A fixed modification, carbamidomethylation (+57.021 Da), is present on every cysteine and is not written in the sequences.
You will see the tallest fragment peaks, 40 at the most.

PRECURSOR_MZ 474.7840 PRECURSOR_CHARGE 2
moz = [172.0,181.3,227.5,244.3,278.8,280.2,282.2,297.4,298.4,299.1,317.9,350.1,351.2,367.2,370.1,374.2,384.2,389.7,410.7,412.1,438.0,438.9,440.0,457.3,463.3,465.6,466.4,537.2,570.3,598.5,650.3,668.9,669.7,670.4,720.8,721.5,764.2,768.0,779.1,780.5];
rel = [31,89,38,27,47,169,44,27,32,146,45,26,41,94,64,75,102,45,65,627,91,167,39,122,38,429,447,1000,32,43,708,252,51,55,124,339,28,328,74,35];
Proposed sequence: GAVAIADAVR(+6.02) 0.99
Formula: C34[13C]6H71N13O13
Calculated monoisotopic mass: 947.5496 Da
Precursor error: +4.1 ppm
Cleavages seen: 7 of 9
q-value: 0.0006
From protein: Ran GTPase-activating protein 1 (Rangap1, P46061)
Position in protein: 280-289
Organism: Mus musculus
Stretches of unproven order: G1-A2, A6-D7
Ion assignments: {"y5": 537.2, "y6": 650.3, "b5": 412.1, "prec-18(2+)": 465.6, "y7": 721.5, "y2": 280.2, "b4": 299.1, "a5": 384.2, "y1": 181.3, "y8(2+)": 410.7, "b7": 598.5, "y3": 351.2, "a7": 570.3}

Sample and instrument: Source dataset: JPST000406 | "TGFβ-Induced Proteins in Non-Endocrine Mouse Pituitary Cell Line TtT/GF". Taxon: Mus musculus. Conditions of this sample: strain: TtT/GF; material: cultured cells; silac mix: vehicle (light) and SB431542 TGFβ receptor I inhibitor (heavy); fraction: fraction 11. Cleaved with trypsin. Spectra were acquired on LTQ Orbitrap. Fragment tolerance: 0.5 m/z.